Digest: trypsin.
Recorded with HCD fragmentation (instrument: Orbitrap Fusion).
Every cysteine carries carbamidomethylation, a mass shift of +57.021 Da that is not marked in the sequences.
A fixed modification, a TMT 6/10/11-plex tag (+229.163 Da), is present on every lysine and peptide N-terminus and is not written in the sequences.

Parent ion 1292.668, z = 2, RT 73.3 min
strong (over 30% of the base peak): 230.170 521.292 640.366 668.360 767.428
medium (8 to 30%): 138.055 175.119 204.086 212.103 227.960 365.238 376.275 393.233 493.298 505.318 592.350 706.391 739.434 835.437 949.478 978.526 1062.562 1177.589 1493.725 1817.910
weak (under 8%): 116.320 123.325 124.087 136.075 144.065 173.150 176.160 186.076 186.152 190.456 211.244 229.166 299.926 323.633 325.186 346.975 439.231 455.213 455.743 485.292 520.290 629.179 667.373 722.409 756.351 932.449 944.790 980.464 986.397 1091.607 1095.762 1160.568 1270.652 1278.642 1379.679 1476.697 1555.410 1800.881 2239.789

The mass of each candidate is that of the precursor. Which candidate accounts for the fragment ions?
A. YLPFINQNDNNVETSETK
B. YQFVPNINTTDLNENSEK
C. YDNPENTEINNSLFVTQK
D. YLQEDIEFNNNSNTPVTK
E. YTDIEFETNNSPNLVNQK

B - YQFVPNINTTDLNENSEK. Per candidate, the matched b and y ions number 2 for A, 18 for B, 3 for C, 2 for D and 2 for E.

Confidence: 0.99
What each peak is:
- 376.28: y1
- 505.32: y2
- 592.35: y3
- 706.39: y4
- 835.44: y5
- 949.48: y6
- 1062.56: y7
- 1177.59: y8
- 1278.64: y9
- 1379.68: y10
- 1493.73: y11
- 1817.91: y14
- 393.23: b1
- 521.29: b2
- 668.36: b3
- 767.43: b4
- 978.53: b6
- 1091.61: b7
- 932.45: y6-NH3
- 1160.57: y8-NH3
- 1476.70: y11-NH3
- 1800.88: y14-NH3
- 365.24: a1
- 493.30: a2
- 640.37: a3
- 739.43: a4
- 212.10: internal PN
- 325.19: internal PNI
- 439.23: internal PNIN
- 136.08: Imm-Y
- 230.17: whole tag